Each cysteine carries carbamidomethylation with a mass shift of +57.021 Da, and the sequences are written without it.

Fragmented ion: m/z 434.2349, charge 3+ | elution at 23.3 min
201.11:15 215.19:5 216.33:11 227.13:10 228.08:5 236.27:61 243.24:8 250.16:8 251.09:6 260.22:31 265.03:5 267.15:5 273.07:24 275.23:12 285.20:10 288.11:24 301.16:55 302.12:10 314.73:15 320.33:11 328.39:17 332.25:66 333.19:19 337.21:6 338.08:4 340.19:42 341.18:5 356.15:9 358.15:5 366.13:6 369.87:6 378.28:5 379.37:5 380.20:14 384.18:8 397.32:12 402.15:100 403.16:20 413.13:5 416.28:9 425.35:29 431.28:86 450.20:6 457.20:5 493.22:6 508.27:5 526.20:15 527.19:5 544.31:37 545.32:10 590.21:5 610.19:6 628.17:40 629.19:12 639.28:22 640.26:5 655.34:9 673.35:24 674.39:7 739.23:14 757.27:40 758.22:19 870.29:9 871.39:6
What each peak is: 275.23 y2 +KK | 332.25 y3 +G | 431.28 y4 +V | 216.33 y4^2 | 544.31 y5 +L | 673.35 y6 +E | 337.21 y6^2 | 450.20 y8^2 +PE | 301.16 b2 +HY | 402.15 b3 +T | 250.16 b4^2 +P | 628.17 b5 +E | 314.73 b5^2 | 757.27 b6 +E | 379.37 b6^2 | 870.29 b7 +L | 655.34 y6-H2O | 384.18 b3-H2O | 610.19 b5-H2O | 739.23 b6-H2O | 273.07 a2 | 403.16 b3+i | 545.32 y5+i | 629.19 b5+i | 674.39 y6+i | 758.22 b6+i
Sequences that fit:
1. HYTPEELVGKK (confidence 0.99)
Modified residues: none | Chemical formula: C59H93N15O18 | Calculated monoisotopic mass: 1299.6823 Da | Precursor mass error: +0.4 ppm | Matched intensity: 58% | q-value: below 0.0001 | Species: Bacillus subtilis | Measured neutral mass: 1299.683 Da

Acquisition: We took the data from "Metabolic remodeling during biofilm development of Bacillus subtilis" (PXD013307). The sample was obtained from Bacillus subtilis subsp. subtilis NCIB 3610 = ATCC 6051 = DSM 10. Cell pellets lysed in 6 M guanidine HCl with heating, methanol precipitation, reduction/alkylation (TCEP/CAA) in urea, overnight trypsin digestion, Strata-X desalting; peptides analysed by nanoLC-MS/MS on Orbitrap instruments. Sample conditions: strain: NCIB 3610; material: pellicle biofilm cells; time: 28 h. The proteins underwent trypsin digestion. Dissociation method: HCD. Fragment tolerance: 0.5 m/z.